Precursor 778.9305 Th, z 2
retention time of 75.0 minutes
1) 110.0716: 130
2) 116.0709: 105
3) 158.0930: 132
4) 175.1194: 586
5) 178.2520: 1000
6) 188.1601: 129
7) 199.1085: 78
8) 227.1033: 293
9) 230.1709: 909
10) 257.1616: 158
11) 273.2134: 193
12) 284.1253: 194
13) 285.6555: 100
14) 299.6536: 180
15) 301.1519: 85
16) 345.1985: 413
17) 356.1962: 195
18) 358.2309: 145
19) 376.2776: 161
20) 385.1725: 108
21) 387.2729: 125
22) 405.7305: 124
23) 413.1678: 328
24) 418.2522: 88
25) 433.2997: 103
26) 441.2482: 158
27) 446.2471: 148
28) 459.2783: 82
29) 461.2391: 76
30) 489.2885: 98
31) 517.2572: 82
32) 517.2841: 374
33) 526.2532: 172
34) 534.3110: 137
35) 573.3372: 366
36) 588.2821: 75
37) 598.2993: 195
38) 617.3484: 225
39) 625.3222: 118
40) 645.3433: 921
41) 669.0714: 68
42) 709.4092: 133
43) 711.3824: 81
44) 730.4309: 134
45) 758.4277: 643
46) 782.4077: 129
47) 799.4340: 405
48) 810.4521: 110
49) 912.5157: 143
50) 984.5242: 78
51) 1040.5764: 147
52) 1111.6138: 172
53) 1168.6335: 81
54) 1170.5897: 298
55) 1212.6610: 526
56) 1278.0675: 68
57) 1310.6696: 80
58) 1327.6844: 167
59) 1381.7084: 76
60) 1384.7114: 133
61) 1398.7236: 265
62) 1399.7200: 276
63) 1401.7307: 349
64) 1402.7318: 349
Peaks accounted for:
y1-NH3: 158.0930
y1: 175.1194
int PE-CO: 199.1085
int PE: 227.1033
whole tag: 230.1709
y2-NH3: 257.1616
int PEG: 284.1253
int TAQ: 301.1519
b1: 345.1985
y3: 387.2729
int PEGE: 413.1678
a2: 418.2522
b2: 446.2471
a3: 489.2885
b3: 517.2841
int PEGEI: 526.2532
y5: 573.3372
a4: 617.3484
int PEGEIV: 625.3222
b4: 645.3433
a5: 730.4309
b5: 758.4277
y7-NH3: 782.4077
y7: 799.4340
y8: 912.5157
b7: 984.5242
y9: 1040.5764
y10: 1111.6138
b9: 1170.5897
y11: 1212.6610
Plausible peptides:
#1 [TMT6plex]-DTAQLPEGEIVR	confident, 99%
PTMs: a TMT 6/10/11-plex tag on the N-terminus
Molecular formula: C64[13C]4H114N17[15N]O23
Calculated mass: 1555.8409 Da
Share of listed intensity explained: 60%
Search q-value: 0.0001
Organism: Desulfitobacterium hafniense
Precursor neutral mass: 1555.846 Da
Order taken from the database: P6-E7, G8-E9, I10-V11

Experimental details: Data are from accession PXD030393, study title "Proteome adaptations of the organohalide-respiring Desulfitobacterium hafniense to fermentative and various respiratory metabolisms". The sample analysed here came from Desulfitobacterium hafniense DCB-2. Recorded for this sample: strain: DCB-2; material: cells; extract: OFF-Gel peptide fraction; fraction: 01. The digestion used trypsin. Instrument: Orbitrap Fusion Lumos, HCD.